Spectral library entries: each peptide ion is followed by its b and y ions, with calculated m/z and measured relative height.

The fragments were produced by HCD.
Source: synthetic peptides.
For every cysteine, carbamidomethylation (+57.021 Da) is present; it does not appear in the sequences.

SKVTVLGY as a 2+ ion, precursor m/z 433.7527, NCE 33
182.081[100] [y1]
216.134[16] [b2]
239.103[68] [y2]
315.203[10] [b3]
352.187[6] [y3]
416.250[11] [b4]
451.255[1] [y4]
515.319[20] [b5]
628.403[6] [b6]
685.424[5] [b7]

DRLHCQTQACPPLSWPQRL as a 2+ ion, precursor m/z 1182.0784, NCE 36
272.135[50] [b2]
288.203[21] [y2]
385.219[18] [b3]
513.314[100] [y4]
522.278[36] [b4]
555.759[11] [b9 2+]
635.774[21] [b10 2+]
699.394[29] [y5]
786.426[18] [y6]
810.368[7] [b6]
911.415[11] [b7]
996.562[14] [y8]
1039.474[11] [b8]
1093.615[57] [y9]
1110.511[14] [b9]

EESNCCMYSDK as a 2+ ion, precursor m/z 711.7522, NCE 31
147.113[21] [y1]
259.092[26] [b2]
262.140[33] [y2]
346.124[4] [b3]
349.172[100] [y3]
460.167[4] [b4]
482.172[13] [y7 2+]
512.235[81] [y4]
539.194[6] [y8 2+]
582.710[3] [y9 2+]
620.198[3] [b5]
643.276[46] [y5]
803.306[63] [y6]
963.337[65] [y7]
1077.380[25] [y8]
1164.412[65] [y9]
1293.454[2] [y10]

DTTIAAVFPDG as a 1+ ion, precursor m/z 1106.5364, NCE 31
217.082[6] [b2]
288.119[100] [y3]
318.130[16] [b3]
431.214[21] [b4]
435.187[68] [y4]
502.251[45] [b5]
534.256[4] [y5]
573.288[91] [b6]
672.356[24] [b7]
819.425[3] [b8]

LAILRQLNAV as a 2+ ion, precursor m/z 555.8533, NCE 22
118.086[6] [y1]
185.128[36] [b2]
189.123[31] [y2]
298.213[22] [b3]
303.166[22] [y3]
404.774[4] [b7 2+]
411.297[6] [b4]
416.250[3] [y4]
461.795[47] [b8 2+]
463.793[40] [y8 2+]
497.314[100] [b9 2+]
544.309[5] [y5]
567.398[9] [b5]
695.456[9] [b6]
700.410[16] [y6]
808.540[35] [b7]
813.494[24] [y7]
922.583[37] [b8]
926.578[29] [y8]
993.620[15] [b9]

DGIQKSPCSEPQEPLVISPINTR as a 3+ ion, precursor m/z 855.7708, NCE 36
173.056[1] [b2]
175.119[10] [y1]
276.167[3] [y2]
286.140[18] [b3]
300.677[3] [y5 2+]
344.193[2] [y6 2+]
390.210[5] [y3]
414.198[11] [b4]
503.294[2] [y4]
542.293[7] [b5]
555.338[3] [y10 2+]
600.346[33] [y5]
629.325[22] [b6]
687.378[61] [y6]
726.378[2] [b7]
800.462[81] [y7]
886.409[4] [b8]
899.531[44] [y8]
973.441[2] [b9]
1012.615[18] [y9]
1102.483[20] [b10]
1109.668[100] [y10]
1238.710[14] [y11]
1327.595[1] [b12]
1366.769[1] [y12]
1456.637[3] [b13]
1463.822[6] [y13]

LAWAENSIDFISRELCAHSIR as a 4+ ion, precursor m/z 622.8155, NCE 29
185.128[39] [b2]
371.208[16] [b3]
442.245[11] [b4]
535.272[12] [y13 3+]
583.331[15] [y5]
601.977[16] [y15 3+]
614.814[15] [y10 2+]
639.992[33] [y16 3+]
671.356[30] [y11 2+]
683.006[38] [y17 3+]
706.685[62] [y18 3+]
744.891[46] [y12 2+]
768.711[27] [y19 3+]
802.404[100] [y13 2+]
858.946[33] [y14 2+]
902.462[39] [y15 2+]
959.484[55] [y16 2+]
1024.005[35] [y17 2+]
1059.523[46] [y18 2+]

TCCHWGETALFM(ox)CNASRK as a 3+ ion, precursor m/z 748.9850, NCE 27
147.113[12] [y1]
262.086[39] [b2]
368.182[16] [y6 2+]
390.246[14] [y3]
422.116[16] [b3]
441.700[25] [y7 2+]
461.283[15] [y4]
515.234[42] [y8 2+]
516.687[20] [b8 2+]
552.205[63] [b9 2+]
559.175[20] [b4]
571.776[40] [y9 2+]
575.326[30] [y5]
608.747[40] [b10 2+]
657.818[14] [y11 2+]
682.282[19] [b11 2+]
735.357[86] [y6]
745.254[31] [b5]
750.850[100] [y13 2+]
802.276[11] [b6]
843.890[74] [y14 2+]
882.392[64] [y7]
912.419[63] [y15 2+]
931.319[12] [b7]
992.435[62] [y16 2+]
1029.460[69] [y8]
1032.366[13] [b8]
1049.921[18] [b17 2+]
1103.403[71] [b9]
1142.545[22] [y9]
1216.487[87] [b10]
1363.556[14] [b11]

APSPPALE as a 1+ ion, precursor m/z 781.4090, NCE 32
169.097[5] [b2]
256.129[3] [b3]
261.145[2] [y2]
353.182[10] [b4]
429.234[10] [y4]
521.272[6] [b6]
526.287[100] [y5]
613.319[4] [y6]
634.356[9] [b7]
710.372[2] [y7]

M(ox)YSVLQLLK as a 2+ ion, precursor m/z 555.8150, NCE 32
147.113[30] [y1]
260.197[23] [y2]
311.106[43] [b2]
373.281[23] [y3]
398.138[13] [b3]
497.206[2] [b4]
501.340[19] [y4]
610.291[3] [b5]
614.424[46] [y5]
713.492[31] [y6]
738.349[3] [b6]
800.524[100] [y7]
851.433[2] [b7]
963.587[18] [y8]